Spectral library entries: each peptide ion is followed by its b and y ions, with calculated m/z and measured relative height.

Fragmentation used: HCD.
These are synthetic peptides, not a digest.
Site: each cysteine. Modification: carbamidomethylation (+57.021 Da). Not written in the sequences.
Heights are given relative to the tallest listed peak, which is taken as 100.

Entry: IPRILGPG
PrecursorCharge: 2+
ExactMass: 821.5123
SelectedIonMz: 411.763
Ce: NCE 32
masses: [173.092, 230.114, 355.221, 367.245, 480.329, 593.413, 612.383, 650.435, 709.436]
heights: [40, 17, 11, 10, 14, 10, 12, 41, 100]
ion: ["y2", "y3", "y7^2", "b3", "b4", "b5", "y6", "b6", "y7"]

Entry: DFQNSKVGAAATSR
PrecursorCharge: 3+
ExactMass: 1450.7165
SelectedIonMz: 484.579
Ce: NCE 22
masses: [175.119, 217.622, 253.140, 262.151, 263.103, 288.659, 317.169, 360.669, 363.199, 366.704, 391.161, 410.203, 430.751, 434.236, 438.714, 474.267, 505.204, 505.273, 509.751, 531.289, 545.270, 576.310, 592.236, 595.318, 633.331, 720.331, 732.400, 819.400, 876.421, 947.458, 1018.495]
heights: [1, 3, 7, 3, 28, 3, 3, 3, 21, 3, 9, 2, 7, 33, 4, 21, 3, 25, 6, 100, 2, 8, 6, 99, 22, 4, 6, 4, 3, 4, 1]
ion: ["y1", "y4^2", "y5^2", "y2", "b2", "y6^2", "y7^2", "b6^2", "y3", "y8^2", "b3", "b7^2", "y9^2", "y4", "b8^2", "y10^2", "b4", "y5", "b10^2", "y11^2", "b11^2", "y6", "b5", "y12^2", "y7", "b6", "y8", "b7", "b8", "b9", "b10"]

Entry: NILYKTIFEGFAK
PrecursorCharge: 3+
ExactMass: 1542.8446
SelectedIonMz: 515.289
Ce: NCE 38
masses: [147.113, 183.113, 218.150, 228.134, 341.218, 349.679, 365.218, 422.240, 504.282, 520.792, 551.282, 602.324, 658.866, 663.858, 698.351, 715.408, 733.424, 811.435, 912.483, 1040.578, 1203.641]
heights: [39, 49, 47, 37, 12, 4, 19, 77, 1, 23, 56, 6, 1, 1, 92, 6, 5, 46, 100, 28, 5]
ion: ["y1", "y3^2", "y2", "b2", "b3", "y6^2", "y3", "y4", "b4", "y9^2", "y5", "y10^2", "y11^2", "b11^2", "y6", "y12^2", "b6", "y7", "y8", "y9", "y10"]